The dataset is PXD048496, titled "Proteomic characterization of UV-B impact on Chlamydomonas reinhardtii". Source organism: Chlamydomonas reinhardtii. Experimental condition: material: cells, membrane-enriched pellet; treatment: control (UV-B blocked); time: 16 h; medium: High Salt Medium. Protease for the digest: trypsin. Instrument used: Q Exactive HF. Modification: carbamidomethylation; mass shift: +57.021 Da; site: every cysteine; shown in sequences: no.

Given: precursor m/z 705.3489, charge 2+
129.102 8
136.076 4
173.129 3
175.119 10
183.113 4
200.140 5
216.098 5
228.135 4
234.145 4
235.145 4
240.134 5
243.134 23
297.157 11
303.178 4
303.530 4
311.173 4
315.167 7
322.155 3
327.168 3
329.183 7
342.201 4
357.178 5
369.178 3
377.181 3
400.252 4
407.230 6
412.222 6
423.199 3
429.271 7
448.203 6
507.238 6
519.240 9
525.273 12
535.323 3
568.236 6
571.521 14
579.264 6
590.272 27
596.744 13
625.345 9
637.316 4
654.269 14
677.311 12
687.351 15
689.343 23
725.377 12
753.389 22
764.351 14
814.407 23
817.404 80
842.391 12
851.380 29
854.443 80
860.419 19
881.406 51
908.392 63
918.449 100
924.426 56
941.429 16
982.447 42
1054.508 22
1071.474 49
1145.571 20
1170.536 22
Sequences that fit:
- VTNLTQVM(ox)NAM(ox)R (prob. 90%)
Modified residues: oxidation on M8 and oxidation on M11
Theoretical neutral mass: 1408.6803 Da
Mass error: +2.1 ppm
Bonds covered: 7 of 11
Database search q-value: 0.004
Source protein: CREG-like beta-barrel domain-containing protein (CHLRE_12g520200v5, A8J605)
Position in protein: 340-351
Organism: Chlamydomonas reinhardtii
Neutral mass: 1408.683 Da
Order not fixed by the main ion series: V1-N3, Q6-V7, N9-A10
Ions assigned: 173.129 -> a2; 175.119 -> y1; 183.113 -> b2-H2O; 297.157 -> b3-H2O; 315.167 -> b3; 322.155 -> y2; 507.238 -> y4; 590.272 -> y5-CH4SO; 654.269 -> y5; 689.343 -> y6-CH4SO; 817.404 -> y7-CH4SO; 881.406 -> y7; 918.449 -> y8-CH4SO; 982.447 -> y8; 1145.571 -> y10-CH4SO